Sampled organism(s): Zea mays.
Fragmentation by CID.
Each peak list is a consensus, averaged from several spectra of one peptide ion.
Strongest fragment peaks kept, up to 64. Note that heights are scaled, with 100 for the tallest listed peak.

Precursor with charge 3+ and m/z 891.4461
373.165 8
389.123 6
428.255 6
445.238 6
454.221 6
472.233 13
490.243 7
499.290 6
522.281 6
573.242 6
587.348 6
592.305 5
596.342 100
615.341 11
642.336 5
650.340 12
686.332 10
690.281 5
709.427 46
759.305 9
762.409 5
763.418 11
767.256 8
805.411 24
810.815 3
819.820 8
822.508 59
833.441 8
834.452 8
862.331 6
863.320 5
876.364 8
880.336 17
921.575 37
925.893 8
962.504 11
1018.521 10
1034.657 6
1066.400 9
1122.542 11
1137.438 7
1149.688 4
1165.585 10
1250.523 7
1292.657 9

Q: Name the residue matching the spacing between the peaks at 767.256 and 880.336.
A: Here the gap is 113.080, a match for leucine or isoleucine (L/I) with its residue mass of 113.084.

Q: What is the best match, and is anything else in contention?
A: GFM[+15.9949]GDDQLGEALEGSDIVIIPAGVPR
Est. probability: 99%

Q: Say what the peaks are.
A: 373.165 is GSDI internal, 389.123 is EGSD internal, 428.255 is y4+, 499.290 is y5+, 596.342 is y6+, 709.427 is y7+, 767.256 is b7+, 822.508 is y8+, 862.331 is b8-H2O+, 863.320 is b8-NH3+, 880.336 is b8+, 921.575 is y9+, 1034.657 is y10+, 1066.400 is b10+, 1137.438 is b11+, 1149.688 is y11+, 1250.523 is b12+